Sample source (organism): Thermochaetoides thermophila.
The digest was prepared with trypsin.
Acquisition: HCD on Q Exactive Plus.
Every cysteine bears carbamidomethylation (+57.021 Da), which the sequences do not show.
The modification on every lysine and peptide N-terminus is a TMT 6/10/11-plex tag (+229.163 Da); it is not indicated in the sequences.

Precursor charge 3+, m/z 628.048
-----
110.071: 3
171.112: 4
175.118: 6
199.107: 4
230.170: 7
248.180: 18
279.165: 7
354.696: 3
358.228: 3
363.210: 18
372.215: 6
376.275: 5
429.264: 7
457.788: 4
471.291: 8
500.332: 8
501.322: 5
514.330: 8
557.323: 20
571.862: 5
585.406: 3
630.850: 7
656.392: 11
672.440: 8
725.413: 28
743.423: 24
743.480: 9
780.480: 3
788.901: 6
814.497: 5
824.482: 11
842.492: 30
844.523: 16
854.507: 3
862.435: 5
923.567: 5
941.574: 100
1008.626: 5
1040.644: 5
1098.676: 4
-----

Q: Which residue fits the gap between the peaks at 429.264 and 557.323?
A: The observed gap, 128.059, agrees with the residue mass of glutamine (Q), 128.059.

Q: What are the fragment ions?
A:
- 175.12: y(1)
- 585.41: y(5)
- 672.44: y(6)
- 743.48: y(7)
- 844.52: y(8)
- 471.29: y(9)++
- 1040.64: y(10)
- 358.23: b(1)
- 429.26: b(2)
- 557.32: b(3)
- 656.39: b(4)
- 743.42: b(5)
- 842.49: b(6)
- 725.41: b(5)-H2O
- 824.48: b(6)-H2O
- 814.50: a(6)
- 941.57: prec++
- 171.11: internal PT-CO
- 199.11: internal PT
- 230.17: whole tag

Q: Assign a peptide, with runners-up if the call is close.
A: QAQVSVVPTASALIIR
Confidence in the match: confident

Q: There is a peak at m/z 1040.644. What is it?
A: What appears at m/z 1040.644 is y(10), namely the last 10 residues (VPTASALIIR), charge 1+.

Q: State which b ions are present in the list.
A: b1, b2, b3, b4, b5 and b6.

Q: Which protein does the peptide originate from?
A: 60S ribosomal protein L12-like protein (CTHT_0066380, G0SGH8, Chaetomium thermophilum), residues 68 to 83.

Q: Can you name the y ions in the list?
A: y1, y5, y6, y7, y8, y9 and y10.